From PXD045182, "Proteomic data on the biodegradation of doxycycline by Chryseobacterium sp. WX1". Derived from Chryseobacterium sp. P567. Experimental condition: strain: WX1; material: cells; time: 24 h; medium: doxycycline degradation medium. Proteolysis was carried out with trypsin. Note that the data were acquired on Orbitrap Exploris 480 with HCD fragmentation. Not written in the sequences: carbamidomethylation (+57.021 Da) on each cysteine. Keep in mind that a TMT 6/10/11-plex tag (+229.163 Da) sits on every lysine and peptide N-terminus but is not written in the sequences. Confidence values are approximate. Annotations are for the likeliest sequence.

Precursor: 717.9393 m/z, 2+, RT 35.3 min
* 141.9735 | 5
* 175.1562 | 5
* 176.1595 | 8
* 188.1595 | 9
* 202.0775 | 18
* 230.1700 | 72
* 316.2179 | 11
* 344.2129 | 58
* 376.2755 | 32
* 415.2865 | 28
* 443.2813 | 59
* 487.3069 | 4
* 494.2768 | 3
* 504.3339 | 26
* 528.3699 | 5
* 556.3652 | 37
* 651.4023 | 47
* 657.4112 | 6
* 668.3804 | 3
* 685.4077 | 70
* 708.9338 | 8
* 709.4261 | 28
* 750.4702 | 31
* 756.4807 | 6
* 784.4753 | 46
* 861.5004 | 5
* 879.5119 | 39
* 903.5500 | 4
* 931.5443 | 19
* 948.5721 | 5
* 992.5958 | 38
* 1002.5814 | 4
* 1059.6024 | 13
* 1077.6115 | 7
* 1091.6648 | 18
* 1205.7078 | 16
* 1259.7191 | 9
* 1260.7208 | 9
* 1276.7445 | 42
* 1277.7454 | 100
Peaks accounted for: 230.1700 intact tag, 685.4077 b4, 443.2813 b2, 344.2129 b1, 651.4023 y3, 784.4753 b5, 879.5119 y5, 992.5958 y6, 556.3652 b3, 376.2755 y1, 750.4702 y4, 415.2865 a2, 709.4261 parent-NH3++, 504.3339 y2, 931.5443 b6, 1091.6648 y7, 1059.6024 b7, 316.2179 a1, 708.9338 parent-H2O++, 657.4112 a4, 756.4807 a5, 861.5004 y5-H2O, 528.3699 a3, 487.3069 y2-NH3, 903.5500 a6, 668.3804 b4-NH3
Best candidate: NVIEVFQK, very high, 99%
Formula: C61[13C]8H113N13[15N]2O17
Theoretical neutral mass: 1433.8648 Da
Mass error: -0.5 ppm
Share of listed intensity explained: 75%
Bonds covered: 7 of 7
From protein: RNA ligase (ATP) (EU348_14590, A0A411DPP0)
Protein positions: 79-86
Precursor neutral mass: 1433.864 Da
Specificity: one end was not made by the enzyme
Order not shown by the fragments: none